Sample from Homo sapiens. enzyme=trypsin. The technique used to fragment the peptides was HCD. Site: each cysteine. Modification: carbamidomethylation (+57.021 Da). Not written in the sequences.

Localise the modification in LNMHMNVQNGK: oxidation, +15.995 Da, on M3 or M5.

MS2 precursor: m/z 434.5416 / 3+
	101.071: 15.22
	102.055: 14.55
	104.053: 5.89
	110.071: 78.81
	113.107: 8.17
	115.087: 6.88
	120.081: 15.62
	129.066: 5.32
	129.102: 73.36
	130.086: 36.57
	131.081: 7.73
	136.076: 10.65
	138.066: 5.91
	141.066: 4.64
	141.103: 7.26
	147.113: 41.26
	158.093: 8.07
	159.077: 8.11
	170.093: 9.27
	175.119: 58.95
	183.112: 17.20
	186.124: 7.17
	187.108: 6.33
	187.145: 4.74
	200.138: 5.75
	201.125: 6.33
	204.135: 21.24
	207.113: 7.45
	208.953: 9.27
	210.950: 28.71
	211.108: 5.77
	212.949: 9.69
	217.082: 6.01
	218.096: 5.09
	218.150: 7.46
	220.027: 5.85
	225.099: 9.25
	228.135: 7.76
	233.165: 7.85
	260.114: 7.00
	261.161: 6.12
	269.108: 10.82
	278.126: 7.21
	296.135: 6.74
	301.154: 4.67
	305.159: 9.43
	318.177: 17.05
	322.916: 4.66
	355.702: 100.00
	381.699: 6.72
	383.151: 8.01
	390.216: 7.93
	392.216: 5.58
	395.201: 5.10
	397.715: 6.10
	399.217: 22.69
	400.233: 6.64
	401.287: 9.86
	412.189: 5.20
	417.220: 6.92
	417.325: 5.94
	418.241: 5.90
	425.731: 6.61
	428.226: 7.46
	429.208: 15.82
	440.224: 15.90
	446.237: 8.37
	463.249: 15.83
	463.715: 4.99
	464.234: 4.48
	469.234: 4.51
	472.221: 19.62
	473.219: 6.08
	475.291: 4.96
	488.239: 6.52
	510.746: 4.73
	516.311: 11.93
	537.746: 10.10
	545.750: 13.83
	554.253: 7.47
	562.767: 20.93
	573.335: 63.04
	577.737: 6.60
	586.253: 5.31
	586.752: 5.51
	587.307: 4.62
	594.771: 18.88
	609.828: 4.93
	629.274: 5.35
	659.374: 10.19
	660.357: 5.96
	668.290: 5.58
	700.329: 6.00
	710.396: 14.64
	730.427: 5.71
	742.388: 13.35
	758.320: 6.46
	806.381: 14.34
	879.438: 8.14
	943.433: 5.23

It sits on M5: LNMHM[+15.9949]NVQNGK. The fragment evidence, y8^2 at 472.221, y7 at 806.381 and y8 at 943.433, agrees with M5 but not with M3.

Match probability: 0.98
Fragment ions: [(101.071, "imm(Q)"), (104.053, "imm(M)"), (110.071, "imm(H)"), (129.102, "y1-18"), (130.086, "y1-17"), (147.113, "y1"), (186.124, "y2-18"), (187.108, "y2-17"), (200.138, "a2"), (204.135, "y2"), (211.108, "b2-17"), (228.135, "b2"), (301.154, "y3-17"), (318.177, "y3"), (383.151, "NMH internal"), (428.226, "y4-18"), (429.208, "y4-17"), (440.224, "y8-64^2"), (446.237, "y4"), (463.715, "y8-17^2"), (472.221, "y8^2"), (537.746, "y9^2"), (562.767, "y10-64^2"), (586.253, "y10-17^2"), (586.752, "y10-17^2 isotope"), (594.771, "y10^2"), (742.388, "y7-64"), (806.381, "y7"), (879.438, "y8-64"), (943.433, "y8")]